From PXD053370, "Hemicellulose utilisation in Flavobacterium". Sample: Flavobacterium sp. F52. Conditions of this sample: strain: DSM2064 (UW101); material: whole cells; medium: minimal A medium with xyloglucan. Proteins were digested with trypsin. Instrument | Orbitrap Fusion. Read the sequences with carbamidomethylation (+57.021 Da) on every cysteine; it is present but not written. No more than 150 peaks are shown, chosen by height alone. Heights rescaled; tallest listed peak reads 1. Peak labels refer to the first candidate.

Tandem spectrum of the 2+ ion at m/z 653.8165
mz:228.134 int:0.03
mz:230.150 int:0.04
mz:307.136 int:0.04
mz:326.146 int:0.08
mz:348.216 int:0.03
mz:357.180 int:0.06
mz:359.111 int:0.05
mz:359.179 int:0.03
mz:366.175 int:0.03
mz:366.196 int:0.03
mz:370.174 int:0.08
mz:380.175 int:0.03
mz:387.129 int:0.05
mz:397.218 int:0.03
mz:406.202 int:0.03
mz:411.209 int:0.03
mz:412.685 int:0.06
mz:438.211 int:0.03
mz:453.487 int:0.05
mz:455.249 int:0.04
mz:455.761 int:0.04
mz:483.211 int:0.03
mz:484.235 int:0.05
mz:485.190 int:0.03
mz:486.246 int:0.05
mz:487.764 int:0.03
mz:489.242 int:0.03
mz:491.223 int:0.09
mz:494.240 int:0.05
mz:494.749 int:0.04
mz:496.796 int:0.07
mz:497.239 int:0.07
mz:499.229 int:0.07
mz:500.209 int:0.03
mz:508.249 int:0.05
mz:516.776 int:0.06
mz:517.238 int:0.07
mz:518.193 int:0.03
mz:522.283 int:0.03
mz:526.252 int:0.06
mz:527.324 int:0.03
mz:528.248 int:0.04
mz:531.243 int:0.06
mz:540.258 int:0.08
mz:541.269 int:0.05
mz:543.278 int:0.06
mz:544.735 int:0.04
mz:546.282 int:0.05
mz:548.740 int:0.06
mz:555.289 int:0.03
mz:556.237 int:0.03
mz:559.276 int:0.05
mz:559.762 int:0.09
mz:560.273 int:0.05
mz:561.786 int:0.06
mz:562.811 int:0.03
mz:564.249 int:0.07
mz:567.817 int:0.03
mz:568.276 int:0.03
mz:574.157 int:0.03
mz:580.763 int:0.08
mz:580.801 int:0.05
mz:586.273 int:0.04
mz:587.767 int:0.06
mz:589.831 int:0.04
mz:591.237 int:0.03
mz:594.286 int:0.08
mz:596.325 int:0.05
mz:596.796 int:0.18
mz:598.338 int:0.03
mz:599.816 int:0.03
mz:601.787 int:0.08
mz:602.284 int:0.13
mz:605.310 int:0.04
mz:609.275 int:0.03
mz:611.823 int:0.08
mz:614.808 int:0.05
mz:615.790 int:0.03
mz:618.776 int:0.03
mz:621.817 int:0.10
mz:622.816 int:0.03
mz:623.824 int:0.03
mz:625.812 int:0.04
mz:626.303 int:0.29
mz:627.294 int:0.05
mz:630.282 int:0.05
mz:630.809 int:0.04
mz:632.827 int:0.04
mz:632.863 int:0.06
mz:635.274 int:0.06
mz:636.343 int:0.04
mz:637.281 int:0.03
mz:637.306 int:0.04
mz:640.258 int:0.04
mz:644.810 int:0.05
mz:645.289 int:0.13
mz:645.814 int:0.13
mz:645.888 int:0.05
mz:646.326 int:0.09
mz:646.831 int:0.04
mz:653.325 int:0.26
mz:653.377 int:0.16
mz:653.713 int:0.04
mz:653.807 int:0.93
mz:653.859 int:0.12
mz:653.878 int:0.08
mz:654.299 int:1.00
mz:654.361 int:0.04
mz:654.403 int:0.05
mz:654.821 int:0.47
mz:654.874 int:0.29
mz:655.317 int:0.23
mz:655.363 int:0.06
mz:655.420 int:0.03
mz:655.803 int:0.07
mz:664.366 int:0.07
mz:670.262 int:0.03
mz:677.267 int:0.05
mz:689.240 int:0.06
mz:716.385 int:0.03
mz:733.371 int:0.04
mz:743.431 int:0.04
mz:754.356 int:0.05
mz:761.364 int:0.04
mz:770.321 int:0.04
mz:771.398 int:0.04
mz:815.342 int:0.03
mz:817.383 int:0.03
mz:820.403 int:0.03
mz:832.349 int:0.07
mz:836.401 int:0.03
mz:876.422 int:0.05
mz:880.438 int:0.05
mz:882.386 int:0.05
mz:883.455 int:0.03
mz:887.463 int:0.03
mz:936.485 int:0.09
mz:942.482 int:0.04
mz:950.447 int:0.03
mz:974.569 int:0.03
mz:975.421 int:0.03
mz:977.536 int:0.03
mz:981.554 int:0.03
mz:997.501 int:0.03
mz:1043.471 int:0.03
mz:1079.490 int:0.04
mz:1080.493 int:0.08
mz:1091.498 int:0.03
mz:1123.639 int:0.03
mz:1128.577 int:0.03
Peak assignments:
y5 664.37
y8 +GND 950.45
y9 +E 1079.49
y9(2+) 540.26
y10(2+) +L 596.80
b2 +NL 228.13
b3 +E 357.18
b5 +GN 528.25
b10(2+) 580.76
y2-CH4SO 230.15
y7-NH3 876.42
y7-H2O(2+) 438.21
y9-H2O(2+) 531.24
prec-CH4SO(2+) 621.82
prec-H2O(2+) 644.81
Ranking:
1) NLEGNDLKEM[Oxidation]K [90%]
PTMs: oxidation on M10
Theoretical neutral mass: 1305.6235 Da
Precursor mass error: -3.8 ppm
Bonds covered: 6 of 10
Measured neutral mass: 1305.618 Da